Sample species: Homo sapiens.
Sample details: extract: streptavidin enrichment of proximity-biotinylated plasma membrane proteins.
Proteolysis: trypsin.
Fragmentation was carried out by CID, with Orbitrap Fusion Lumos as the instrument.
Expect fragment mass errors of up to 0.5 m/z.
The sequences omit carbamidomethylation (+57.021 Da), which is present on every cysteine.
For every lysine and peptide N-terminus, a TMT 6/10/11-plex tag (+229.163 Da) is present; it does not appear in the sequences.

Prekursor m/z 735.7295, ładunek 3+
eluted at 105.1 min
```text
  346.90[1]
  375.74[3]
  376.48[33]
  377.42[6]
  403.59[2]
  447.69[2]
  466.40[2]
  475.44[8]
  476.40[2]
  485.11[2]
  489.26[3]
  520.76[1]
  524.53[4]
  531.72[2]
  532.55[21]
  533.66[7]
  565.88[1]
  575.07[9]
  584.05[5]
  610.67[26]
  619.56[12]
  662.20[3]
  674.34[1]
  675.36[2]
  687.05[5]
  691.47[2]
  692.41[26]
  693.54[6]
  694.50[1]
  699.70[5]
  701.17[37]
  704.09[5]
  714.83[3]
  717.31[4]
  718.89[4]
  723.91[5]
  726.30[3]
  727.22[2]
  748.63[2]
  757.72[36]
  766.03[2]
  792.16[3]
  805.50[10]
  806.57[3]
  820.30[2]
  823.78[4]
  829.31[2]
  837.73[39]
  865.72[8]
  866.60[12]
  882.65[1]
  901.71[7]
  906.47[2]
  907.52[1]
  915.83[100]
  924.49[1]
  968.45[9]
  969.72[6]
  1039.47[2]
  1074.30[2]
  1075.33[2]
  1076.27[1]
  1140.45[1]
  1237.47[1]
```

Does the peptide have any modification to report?
None.

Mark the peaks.
m/z 376.48: y1
m/z 475.44: y2
m/z 532.55: y3
m/z 805.50: y5
m/z 968.45: y6
m/z 584.05: b10 2+
m/z 619.56: b11 2+
m/z 701.17: b12 2+
m/z 757.72: b13 2+
m/z 837.73: b14 2+
m/z 915.83: b16 2+
m/z 575.07: b10-H2O 2+
m/z 610.67: b11-H2O 2+
m/z 692.41: y4 or y11 2+
m/z 377.42: y1 iso1
m/z 476.40: y2 iso1
m/z 533.66: y3 iso1
m/z 806.57: y5 iso1

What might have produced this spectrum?
HVPDSGATATAYLCGVK
How sure: very high, 99%
Other contenders: none in contention

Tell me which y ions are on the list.
y1, y2, y3, y5 and y6.

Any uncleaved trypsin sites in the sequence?
None present.